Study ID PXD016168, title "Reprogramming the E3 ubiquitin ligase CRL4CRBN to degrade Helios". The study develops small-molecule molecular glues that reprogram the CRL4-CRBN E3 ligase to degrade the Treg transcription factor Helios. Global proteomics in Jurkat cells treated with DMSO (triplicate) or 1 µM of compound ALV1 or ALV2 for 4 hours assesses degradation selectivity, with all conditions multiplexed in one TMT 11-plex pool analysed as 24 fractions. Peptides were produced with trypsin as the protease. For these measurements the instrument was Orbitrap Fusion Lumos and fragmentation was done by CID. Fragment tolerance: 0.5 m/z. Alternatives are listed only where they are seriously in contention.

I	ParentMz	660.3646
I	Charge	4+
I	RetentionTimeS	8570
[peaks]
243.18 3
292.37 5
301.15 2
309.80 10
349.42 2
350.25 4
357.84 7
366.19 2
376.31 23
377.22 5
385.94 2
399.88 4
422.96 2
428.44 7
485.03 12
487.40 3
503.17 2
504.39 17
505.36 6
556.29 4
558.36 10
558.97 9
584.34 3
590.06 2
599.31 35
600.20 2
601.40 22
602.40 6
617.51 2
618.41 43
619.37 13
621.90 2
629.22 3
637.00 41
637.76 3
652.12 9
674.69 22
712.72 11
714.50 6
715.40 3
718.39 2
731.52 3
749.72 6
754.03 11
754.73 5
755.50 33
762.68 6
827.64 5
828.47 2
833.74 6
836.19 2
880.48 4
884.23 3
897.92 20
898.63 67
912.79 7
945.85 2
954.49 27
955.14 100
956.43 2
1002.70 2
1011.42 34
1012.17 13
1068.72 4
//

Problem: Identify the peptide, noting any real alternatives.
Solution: [+229.1629]-HGFQVGLFPGHC[+57.0215]VELINQK[+229.1629]
Assignment confidence: secure
Runners-up: none close

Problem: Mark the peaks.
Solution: 309.80 = y3++, 350.25 = b4++, 376.31 = y1, 377.22 = y1 M+1, 399.88 = b5++, 422.96 = y5++, 428.44 = b6++, 485.03 = b7++, 504.39 = y2, 505.36 = y2 M+1, 558.36 = b8++, 599.31 = b14+++, 601.40 = y3-NH3, 602.40 = y3-NH3 M+1, 618.41 = y3, 619.37 = y3 M+1, 637.00 = b15+++, 674.69 = b16+++, 712.72 = b17+++, 731.52 = y4, 755.50 = b18+++, 762.68 = y11++, 833.74 = b13++, 897.92 = b14++, 954.49 = b15++, 1011.42 = b16++

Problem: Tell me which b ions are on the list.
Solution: b4, b5, b6, b7, b8, b13, b14, b15, b16, b17 and b18.

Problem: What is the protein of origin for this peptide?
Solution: Rho GTPase-activating protein 32 (ARHGAP32, A7KAX9), residues 304 to 322.

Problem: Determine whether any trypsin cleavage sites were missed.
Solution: Zero.

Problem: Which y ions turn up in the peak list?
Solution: y1, y2, y3, y4, y5 and y11.